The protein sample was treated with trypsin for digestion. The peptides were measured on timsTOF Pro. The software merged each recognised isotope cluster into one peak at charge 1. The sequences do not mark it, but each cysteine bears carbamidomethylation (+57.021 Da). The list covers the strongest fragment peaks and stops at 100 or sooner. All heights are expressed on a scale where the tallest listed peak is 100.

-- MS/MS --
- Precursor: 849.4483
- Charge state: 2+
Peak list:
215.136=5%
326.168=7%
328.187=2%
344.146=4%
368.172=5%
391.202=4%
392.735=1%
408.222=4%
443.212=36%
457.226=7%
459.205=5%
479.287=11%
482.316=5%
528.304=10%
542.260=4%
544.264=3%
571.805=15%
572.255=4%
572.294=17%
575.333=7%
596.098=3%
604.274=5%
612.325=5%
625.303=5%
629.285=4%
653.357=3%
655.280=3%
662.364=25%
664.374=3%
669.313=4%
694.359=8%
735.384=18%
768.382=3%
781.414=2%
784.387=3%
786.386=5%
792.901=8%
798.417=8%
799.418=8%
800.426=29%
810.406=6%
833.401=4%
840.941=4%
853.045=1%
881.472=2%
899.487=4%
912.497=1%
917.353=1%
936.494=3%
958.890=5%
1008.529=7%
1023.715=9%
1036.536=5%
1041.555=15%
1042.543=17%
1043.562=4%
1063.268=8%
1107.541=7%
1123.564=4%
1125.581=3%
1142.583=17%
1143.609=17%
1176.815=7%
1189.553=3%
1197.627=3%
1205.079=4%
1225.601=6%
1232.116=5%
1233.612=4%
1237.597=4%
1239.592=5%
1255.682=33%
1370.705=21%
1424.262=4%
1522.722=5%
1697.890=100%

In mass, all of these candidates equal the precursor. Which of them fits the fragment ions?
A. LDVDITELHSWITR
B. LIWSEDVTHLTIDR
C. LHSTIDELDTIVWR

Choice A, LDVDITELHSWITR.

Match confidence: firm
Peak annotations: [(575.33, "y(4)"), (662.36, "y(5)"), (799.42, "y(6)"), (912.50, "y(7)"), (1041.56, "y(8)"), (1142.58, "y(9)"), (571.81, "y(9)++"), (1255.68, "y(10)"), (1370.71, "y(11)"), (735.38, "y(12)++"), (792.90, "y(13)++"), (328.19, "b(3)"), (443.21, "b(4)"), (786.39, "b(7)"), (899.49, "b(8)"), (1036.54, "b(9)"), (1123.56, "b(10)"), (781.41, "y(6)-H2O"), (1125.58, "y(9)-NH3"), (784.39, "y(13)-NH3++"), (768.38, "b(7)-H2O"), (881.47, "b(8)-H2O"), (840.94, "parent-NH3++"), (1697.89, "parent"), (459.21, "int DITE")]